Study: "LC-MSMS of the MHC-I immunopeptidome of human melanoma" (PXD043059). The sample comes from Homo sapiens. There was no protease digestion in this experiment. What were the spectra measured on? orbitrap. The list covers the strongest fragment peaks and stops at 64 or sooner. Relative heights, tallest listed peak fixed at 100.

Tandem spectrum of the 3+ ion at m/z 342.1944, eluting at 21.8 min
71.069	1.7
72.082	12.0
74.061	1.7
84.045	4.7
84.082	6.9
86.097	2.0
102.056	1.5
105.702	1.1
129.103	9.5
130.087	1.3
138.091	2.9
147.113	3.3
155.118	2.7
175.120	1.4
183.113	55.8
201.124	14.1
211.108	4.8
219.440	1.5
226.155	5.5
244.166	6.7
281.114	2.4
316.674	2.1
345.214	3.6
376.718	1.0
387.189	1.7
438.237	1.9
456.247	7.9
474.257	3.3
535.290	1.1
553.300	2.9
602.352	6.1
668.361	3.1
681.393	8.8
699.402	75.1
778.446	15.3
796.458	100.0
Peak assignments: {"y1 +K": 147.11, "y1^2+": 74.06, "y2 +P": 244.17, "y3 +T": 345.21, "y4 +E": 474.26, "y5 +K": 602.35, "y6 +P": 699.40, "y7 +P": 796.46, "y1-H2O": 129.10, "y1-NH3": 130.09, "y2-H2O": 226.16, "y4-H2O": 456.25, "y6-H2O": 681.39, "y7-H2O": 778.45, "b2-H2O": 211.11, "a1": 102.06, "a2": 201.12, "int PPKET": 553.30, "imm V": 72.08, "imm E-H2O": 84.05, "imm K-NH3": 84.08}
Proposed sequence: EVPPKETPK, 99%
Bond coverage: 7 of 8
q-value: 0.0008
Organism: Homo sapiens
Observed mass: 1023.561 Da
Order taken from the database: E1-V2